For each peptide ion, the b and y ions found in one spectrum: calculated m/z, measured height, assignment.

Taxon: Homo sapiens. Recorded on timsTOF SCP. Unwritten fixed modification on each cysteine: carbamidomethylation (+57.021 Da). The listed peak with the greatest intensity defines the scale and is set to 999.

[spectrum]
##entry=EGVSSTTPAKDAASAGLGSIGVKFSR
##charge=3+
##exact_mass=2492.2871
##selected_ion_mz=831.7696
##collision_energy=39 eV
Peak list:
286.140 ... 563 b3
409.219 ... 967 y3
447.264 ... 999 y8++
475.775 ... 808 y9++
532.317 ... 755 y10++
537.314 ... 510 y4
560.827 ... 648 y11++
608.296 ... 712 b13++
636.383 ... 393 y5
639.862 ... 755 y13++
662.299 ... 117 b7
693.404 ... 542 y6
710.899 ... 436 y15++
715.842 ... 457 b16++
768.412 ... 744 y16++
772.384 ... 829 b17++
800.894 ... 829 b18++
806.488 ... 414 y7
832.460 ... 659 y17++
867.979 ... 542 y18++
893.520 ... 244 y8
916.505 ... 744 y19++
950.542 ... 234 y9
958.484 ... 340 b10
1063.626 ... 468 y10
1104.585 ... 308 y23++
1120.647 ... 414 y11
1278.716 ... 117 y13

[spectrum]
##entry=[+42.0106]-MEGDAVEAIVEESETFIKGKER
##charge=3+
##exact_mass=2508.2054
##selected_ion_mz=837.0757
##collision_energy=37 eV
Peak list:
303.101 ... 841 b2
360.122 ... 347 b3
439.266 ... 387 y7++
475.149 ... 872 b4
489.278 ... 173 y4
489.790 ... 280 y8++
546.186 ... 204 b5
597.828 ... 209 y10++
617.373 ... 255 y5
645.255 ... 591 b6
662.349 ... 525 y11++
726.870 ... 398 y12++
730.457 ... 46 y6
774.297 ... 265 b7
776.404 ... 571 y13++
832.946 ... 235 y14++
845.335 ... 245 b8
868.465 ... 683 y15++
877.525 ... 102 y7
932.986 ... 999 y16++
958.419 ... 219 b9
978.573 ... 102 y8
982.520 ... 301 y17++
1018.039 ... 479 y18++
1057.487 ... 240 b10
1075.552 ... 178 y19++
1104.063 ... 321 y20++
1107.616 ... 133 y9
1168.584 ... 199 y21++
1452.733 ... 51 y12

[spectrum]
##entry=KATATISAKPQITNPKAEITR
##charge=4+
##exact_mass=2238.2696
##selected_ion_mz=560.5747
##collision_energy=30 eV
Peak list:
301.187 ... 390 b3
372.224 ... 62 b4
389.251 ... 203 y3
407.743 ... 356 y7++
464.764 ... 423 y8++
473.272 ... 378 b5
485.290 ... 570 b10++
518.293 ... 299 y4
549.319 ... 260 b11++
571.830 ... 531 y10++
586.356 ... 310 b6
589.330 ... 999 y5
635.859 ... 169 y11++
673.388 ... 107 b7
684.386 ... 378 y12++
713.407 ... 299 b14++
717.425 ... 220 y6
748.433 ... 282 y13++
814.478 ... 316 y7
827.468 ... 649 y15++
928.521 ... 175 y8
934.534 ... 158 y17++
1029.569 ... 215 y9

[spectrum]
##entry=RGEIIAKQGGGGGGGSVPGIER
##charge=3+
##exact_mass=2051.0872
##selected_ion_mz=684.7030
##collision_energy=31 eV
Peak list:
343.172 ... 666 b3
569.341 ... 936 b5
571.320 ... 619 y5
640.378 ... 682 b6
768.473 ... 999 b7
855.468 ... 634 y19++

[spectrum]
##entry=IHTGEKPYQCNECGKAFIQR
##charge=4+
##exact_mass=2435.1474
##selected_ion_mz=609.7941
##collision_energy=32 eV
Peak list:
251.150 ... 999 b2
282.169 ... 518 y4++
303.178 ... 399 y2
352.198 ... 464 b3
410.245 ... 505 y7++
416.262 ... 291 y3
490.261 ... 250 y8++
527.769 ... 464 b9++
538.262 ... 244 b5
563.330 ... 559 y4
634.367 ... 559 y5
666.357 ... 268 b6
691.819 ... 190 y11++
755.848 ... 505 y12++
762.462 ... 208 y6
819.484 ... 196 y7
837.380 ... 256 y13++
885.906 ... 399 y14++
979.514 ... 155 y8

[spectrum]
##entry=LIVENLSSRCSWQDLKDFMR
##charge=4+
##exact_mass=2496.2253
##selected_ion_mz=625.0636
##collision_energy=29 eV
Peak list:
227.175 ... 839 b2
405.221 ... 148 y6++
453.228 ... 666 y3
568.255 ... 715 y4
696.350 ... 567 y5
821.385 ... 407 y12++
908.417 ... 999 y14++
924.461 ... 136 y7
965.496 ... 691 b16++
1021.980 ... 913 y16++

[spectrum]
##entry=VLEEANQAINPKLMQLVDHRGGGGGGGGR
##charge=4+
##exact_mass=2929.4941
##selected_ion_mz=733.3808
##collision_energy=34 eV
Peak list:
342.202 ... 514 b3
394.200 ... 599 y10++
462.729 ... 733 y11++
471.245 ... 590 b4
517.248 ... 580 y7
520.242 ... 999 y12++
542.282 ... 923 b5
569.777 ... 628 y13++
574.269 ... 400 y8
626.319 ... 714 y14++
631.291 ... 247 y9
656.325 ... 371 b6
690.348 ... 523 y15++
755.868 ... 647 y16++
812.410 ... 304 y17++
840.443 ... 590 b15++
855.421 ... 95 b8
876.458 ... 647 y18++
924.451 ... 352 y11
924.984 ... 466 y19++
968.505 ... 590 b9

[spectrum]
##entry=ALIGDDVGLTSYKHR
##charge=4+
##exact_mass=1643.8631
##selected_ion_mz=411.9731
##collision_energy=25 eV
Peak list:
312.178 ... 662 y2
355.234 ... 349 b4
440.273 ... 767 y3
481.264 ... 999 y8++
603.336 ... 546 y4
690.368 ... 418 y5
791.416 ... 593 y6